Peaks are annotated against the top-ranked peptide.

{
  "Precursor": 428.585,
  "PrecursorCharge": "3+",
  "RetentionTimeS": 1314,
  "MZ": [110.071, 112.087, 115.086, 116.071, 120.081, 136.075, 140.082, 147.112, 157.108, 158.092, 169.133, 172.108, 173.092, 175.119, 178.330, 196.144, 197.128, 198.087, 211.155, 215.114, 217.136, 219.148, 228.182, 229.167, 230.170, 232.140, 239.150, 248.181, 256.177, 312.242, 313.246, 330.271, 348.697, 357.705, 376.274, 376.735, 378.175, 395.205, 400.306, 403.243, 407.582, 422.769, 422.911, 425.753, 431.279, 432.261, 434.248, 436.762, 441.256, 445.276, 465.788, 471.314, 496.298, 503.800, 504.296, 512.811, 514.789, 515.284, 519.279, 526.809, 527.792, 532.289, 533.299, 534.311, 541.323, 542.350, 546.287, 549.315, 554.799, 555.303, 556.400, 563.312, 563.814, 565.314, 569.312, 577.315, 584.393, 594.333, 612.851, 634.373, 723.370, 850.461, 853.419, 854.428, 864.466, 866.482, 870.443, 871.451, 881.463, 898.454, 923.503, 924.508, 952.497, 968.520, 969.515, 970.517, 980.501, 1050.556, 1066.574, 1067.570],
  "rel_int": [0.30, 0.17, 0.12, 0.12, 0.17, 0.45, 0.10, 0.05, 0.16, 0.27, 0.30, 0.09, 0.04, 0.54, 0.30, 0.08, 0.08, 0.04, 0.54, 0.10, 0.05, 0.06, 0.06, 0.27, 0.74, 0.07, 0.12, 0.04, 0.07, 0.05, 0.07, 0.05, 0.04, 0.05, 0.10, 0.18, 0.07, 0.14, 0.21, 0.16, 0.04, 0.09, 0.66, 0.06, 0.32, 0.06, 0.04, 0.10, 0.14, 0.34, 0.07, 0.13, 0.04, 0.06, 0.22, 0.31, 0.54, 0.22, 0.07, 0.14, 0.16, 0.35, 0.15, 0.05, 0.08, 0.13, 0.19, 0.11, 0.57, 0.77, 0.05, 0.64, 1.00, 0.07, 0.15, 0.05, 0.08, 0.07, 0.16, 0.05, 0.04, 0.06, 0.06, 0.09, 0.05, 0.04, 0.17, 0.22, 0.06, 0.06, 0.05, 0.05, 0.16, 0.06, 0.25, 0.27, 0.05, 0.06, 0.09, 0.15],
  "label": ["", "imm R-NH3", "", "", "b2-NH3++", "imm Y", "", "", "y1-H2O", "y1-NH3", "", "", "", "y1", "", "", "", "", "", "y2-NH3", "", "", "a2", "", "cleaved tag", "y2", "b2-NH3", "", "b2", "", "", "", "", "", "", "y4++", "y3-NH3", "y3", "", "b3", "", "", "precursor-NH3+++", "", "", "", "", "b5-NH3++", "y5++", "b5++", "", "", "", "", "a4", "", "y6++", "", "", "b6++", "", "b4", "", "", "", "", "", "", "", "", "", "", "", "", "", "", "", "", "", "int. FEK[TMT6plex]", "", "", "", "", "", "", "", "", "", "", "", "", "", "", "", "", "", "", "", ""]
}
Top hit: RVFEK[TMT6plex]YGR (confident)
PTMs: a TMT 6/10/11-plex tag on K5
Molecular formula: C56[13C]4H95N16[15N]O14
Calculated mass: 1282.7349 Da
Observed mass: 1282.733 Da
Order taken from the database: R1-V2

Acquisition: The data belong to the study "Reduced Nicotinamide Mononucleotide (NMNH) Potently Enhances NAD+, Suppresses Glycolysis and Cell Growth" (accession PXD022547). Sample origin: Homo sapiens. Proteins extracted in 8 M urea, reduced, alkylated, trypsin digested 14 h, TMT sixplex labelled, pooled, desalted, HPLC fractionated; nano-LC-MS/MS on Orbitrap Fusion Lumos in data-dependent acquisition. Digestion protease: trypsin. Mass spectrometer: Orbitrap Fusion Lumos. Fragmentation method: HCD.